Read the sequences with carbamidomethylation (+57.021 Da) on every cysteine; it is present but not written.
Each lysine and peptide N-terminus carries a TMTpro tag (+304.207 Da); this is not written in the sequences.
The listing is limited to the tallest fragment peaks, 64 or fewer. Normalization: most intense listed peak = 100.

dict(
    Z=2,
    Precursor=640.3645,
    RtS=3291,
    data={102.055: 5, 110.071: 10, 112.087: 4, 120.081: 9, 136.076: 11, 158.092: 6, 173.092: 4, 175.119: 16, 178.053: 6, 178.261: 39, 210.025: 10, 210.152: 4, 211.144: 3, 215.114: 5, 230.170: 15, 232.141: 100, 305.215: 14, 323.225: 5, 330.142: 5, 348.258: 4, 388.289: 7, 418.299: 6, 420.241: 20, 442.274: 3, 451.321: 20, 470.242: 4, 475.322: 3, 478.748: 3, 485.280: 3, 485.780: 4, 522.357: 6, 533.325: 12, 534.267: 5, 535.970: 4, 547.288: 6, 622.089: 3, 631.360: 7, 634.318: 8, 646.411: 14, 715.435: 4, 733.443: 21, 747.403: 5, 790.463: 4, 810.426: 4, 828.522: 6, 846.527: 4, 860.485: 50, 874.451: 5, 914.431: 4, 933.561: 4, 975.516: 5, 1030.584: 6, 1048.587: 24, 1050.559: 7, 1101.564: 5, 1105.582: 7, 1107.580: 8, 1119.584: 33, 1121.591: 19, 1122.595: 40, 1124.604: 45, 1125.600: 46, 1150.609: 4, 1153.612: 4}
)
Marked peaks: {"112.087": "R-NH3 immonium", "158.092": "y(1)-NH3", "175.119": "y(1)", "215.114": "y(2)-NH3", "232.141": "y(2)", "305.215": "whole tag", "330.142": "y(3)-NH3", "420.241": "b(1)", "533.325": "b(2)", "547.288": "y(5)", "631.360": "precursor-H2O 2+", "634.318": "y(6)", "646.411": "b(3)", "715.435": "b(4)-H2O", "733.443": "b(4)", "747.403": "y(7)", "828.522": "b(5)-H2O", "846.527": "b(5)", "860.485": "y(8)", "933.561": "b(6)", "1030.584": "b(7)-H2O", "1048.587": "b(7)"}
Peptide candidates:
  DLLSISDGR | 99%
PTMs: only the fixed ones; Mass error: +3.1 ppm; Share of listed intensity explained: 44%; Backbone bonds with an ion: 8 of 8; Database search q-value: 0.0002; Organism: Mus musculus; Observed mass: 1278.714 Da

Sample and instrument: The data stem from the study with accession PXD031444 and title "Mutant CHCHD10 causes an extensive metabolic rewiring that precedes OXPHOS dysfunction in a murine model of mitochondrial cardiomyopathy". The biological material was derived from Mus musculus. Recorded for this sample: material: heart. The proteins were cleaved with trypsin. Measured on Orbitrap Fusion Lumos (HCD).